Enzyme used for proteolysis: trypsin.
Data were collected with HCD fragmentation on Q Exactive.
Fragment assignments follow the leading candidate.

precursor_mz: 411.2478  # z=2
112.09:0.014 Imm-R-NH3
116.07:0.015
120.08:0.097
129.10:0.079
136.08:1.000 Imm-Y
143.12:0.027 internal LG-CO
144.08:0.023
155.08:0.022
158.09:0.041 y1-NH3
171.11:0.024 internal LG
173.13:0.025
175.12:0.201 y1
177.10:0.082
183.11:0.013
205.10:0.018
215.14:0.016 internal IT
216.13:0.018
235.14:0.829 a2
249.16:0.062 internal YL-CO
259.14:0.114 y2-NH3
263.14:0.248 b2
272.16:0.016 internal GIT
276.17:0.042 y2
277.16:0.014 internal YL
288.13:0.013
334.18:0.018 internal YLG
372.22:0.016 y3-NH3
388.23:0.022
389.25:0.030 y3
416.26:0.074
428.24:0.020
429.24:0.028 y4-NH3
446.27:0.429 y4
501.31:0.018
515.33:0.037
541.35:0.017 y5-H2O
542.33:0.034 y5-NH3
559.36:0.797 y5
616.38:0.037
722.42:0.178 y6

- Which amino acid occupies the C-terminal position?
  Arginine, written R.

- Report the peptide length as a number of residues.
  Its length is 7 residues.

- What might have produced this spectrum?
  {"VYLGITR": "99%"}